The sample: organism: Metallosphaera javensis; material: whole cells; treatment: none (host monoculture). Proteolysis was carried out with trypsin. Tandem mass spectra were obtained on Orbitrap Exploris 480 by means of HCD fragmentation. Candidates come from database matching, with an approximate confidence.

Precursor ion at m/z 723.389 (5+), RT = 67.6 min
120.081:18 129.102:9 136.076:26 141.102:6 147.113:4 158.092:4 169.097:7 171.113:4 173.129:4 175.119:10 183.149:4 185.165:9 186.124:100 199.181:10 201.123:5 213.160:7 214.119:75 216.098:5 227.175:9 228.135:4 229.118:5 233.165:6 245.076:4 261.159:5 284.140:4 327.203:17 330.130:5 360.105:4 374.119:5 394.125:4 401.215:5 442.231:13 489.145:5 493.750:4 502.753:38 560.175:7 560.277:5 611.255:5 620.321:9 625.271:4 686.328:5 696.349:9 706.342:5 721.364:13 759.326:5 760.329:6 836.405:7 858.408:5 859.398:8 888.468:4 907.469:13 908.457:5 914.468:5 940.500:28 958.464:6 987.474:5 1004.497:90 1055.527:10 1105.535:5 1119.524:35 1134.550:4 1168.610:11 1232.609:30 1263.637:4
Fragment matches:
ion	m/z
y1 +R	175.12
y15++	914.47
b2 +LF	261.16
y1-NH3	158.09
a2	233.17
F immonium	120.08
Y immonium	136.08
Leading candidate: LFDKLVTPSLVQPTFVTDYPIETTPLC[Carbamidomethyl]KPHR
Certainty: uncertain
Next best: none
Neutral mass: 3611.909 Da